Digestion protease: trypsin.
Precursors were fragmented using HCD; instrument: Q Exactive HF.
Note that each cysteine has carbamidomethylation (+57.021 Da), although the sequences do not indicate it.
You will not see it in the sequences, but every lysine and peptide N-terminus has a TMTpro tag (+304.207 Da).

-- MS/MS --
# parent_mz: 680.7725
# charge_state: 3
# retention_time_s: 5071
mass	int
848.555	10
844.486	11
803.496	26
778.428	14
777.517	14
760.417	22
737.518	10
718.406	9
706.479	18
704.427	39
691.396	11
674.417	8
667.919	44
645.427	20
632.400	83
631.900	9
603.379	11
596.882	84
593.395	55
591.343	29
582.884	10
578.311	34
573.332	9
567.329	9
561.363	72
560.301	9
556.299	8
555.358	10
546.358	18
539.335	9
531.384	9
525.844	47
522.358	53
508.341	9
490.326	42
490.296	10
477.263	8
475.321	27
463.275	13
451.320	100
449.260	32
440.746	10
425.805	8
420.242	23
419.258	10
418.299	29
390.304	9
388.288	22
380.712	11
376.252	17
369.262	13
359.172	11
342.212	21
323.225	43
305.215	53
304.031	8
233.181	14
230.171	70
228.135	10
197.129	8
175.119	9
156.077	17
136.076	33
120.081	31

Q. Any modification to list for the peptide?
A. Negative.

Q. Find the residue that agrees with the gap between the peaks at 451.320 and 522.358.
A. The difference is 71.038, which corresponds to alanine (A), residue mass 71.037.

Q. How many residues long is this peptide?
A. The peptide has 12 residues.

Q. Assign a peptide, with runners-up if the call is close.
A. KLEAAAAALAAK [99%]

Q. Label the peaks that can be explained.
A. [(451.320, "y1"), (522.358, "y2"), (593.395, "y3"), (706.479, "y4"), (777.517, "y5"), (848.555, "y6"), (737.518, "b1"), (369.262, "b1(2+)"), (425.805, "b2(2+)"), (490.326, "b3(2+)"), (525.844, "b4(2+)"), (561.363, "b5(2+)"), (596.882, "b6(2+)"), (632.400, "b7(2+)"), (667.919, "b8(2+)"), (305.215, "cleaved tag")]